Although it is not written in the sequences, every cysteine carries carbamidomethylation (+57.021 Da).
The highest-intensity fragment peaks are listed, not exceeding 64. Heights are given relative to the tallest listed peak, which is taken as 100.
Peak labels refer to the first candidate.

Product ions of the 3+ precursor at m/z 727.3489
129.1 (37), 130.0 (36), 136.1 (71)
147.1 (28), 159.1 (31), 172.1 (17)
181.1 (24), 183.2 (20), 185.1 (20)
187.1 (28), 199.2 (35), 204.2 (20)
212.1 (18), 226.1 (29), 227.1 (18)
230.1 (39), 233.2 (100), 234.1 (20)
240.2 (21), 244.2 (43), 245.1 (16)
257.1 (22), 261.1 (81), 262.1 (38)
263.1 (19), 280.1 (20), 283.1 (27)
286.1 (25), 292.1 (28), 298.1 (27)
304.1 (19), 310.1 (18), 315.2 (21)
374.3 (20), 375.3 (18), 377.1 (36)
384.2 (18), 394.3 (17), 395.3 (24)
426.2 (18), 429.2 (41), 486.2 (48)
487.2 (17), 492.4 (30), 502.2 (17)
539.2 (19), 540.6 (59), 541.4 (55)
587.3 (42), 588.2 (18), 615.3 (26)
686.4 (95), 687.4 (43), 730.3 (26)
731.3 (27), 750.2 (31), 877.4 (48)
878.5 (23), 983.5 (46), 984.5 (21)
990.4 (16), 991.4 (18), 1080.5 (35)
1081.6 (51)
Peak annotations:
129.1	y1-18
136.1	immonium Y
147.1	y1
187.1	y2-17
204.2	y2
315.2	y3-17
377.1	b3
429.2	y4
486.2	y5
487.2	y5 13C
539.2	b9^2
587.3	b5
588.2	b5 13C
615.3	y6
730.3	y7
750.2	b6
877.4	y8
990.4	y9
First choice: TCDPLYQQALLFDEGPQGK
Reliability: near certain, 99%
Alternatives: none found
Calculated monoisotopic mass: 2179.0256 Da | Mass error: -0.3 ppm | Matched intensity: 28% | Cleavages seen: 12 of 18 | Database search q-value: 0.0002

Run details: Species of origin: Rattus norvegicus. Conditions of this sample: material: cortical neuron lysate; time: 7 days in vitro; extract: GST-14-3-3 epsilon pull-down. Proteolysis was carried out with trypsin. The peptides were measured on Orbitrap Fusion. The fragment scans are low resolution (about ±0.5 m/z).